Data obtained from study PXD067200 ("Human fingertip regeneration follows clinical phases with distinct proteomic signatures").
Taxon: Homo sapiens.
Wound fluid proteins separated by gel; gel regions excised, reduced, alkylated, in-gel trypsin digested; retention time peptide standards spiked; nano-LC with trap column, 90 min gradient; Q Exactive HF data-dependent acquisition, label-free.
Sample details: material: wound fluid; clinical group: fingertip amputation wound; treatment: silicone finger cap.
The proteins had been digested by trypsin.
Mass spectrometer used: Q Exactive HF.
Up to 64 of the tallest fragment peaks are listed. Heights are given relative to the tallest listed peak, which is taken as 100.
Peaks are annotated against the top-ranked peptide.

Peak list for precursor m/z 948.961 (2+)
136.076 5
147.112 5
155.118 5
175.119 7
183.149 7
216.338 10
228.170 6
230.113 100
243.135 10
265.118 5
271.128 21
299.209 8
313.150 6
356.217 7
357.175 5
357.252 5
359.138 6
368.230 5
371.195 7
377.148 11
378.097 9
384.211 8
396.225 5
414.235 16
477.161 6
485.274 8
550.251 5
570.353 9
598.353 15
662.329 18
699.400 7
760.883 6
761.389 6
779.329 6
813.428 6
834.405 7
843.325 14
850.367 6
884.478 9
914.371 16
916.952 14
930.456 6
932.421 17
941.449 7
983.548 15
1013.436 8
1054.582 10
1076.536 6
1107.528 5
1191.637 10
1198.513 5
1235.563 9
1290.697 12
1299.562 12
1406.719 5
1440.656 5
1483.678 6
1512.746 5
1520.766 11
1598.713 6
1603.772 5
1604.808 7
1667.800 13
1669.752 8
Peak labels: {"230.113": "y2 +PN", "377.148": "y3 +M(ox)", "843.325": "y7", "914.371": "y8 +A", "1013.436": "y9 +V", "1198.513": "y11 +NA", "1299.562": "y12 +T", "1483.678": "y14 +AL", "1598.713": "y15 +D", "1669.752": "y16 +A", "228.170": "b2 +KV", "299.209": "b3 +A", "414.235": "b4 +D", "485.274": "b5 +A", "598.353": "b6 +L", "699.400": "b7 +T", "884.478": "b9 +NA", "983.548": "b10 +V", "1054.582": "b11 +A", "1191.637": "b12 +H", "1290.697": "b13 +V", "1520.766": "b15 +DD", "760.883": "b15 2+", "1667.800": "b16 +M(ox)", "834.405": "b16 2+", "313.150": "y3-CH4SO", "359.138": "y3-H2O", "779.329": "y7-CH4SO", "850.367": "y8-CH4SO", "1235.563": "y12-CH4SO", "396.225": "b4-H2O", "916.952": "p-CH4SO 2+", "357.175": "int VADA", "378.097": "int DDM(ox)", "477.161": "int VDDM(ox)", "761.389": "b15 2+ 13C"}
ID: KVADALTNAVAHVDDM(ox)PN
Chance of being right: 0.99
Also possible: -
Molecular formula: C79H129N23O29S; Share of listed intensity explained: 67%; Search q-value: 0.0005; Taxon: Homo sapiens; Peptide ends: one end was not made by the enzyme; Order not shown by the fragments: K1-V2, N8-A9, P17-N18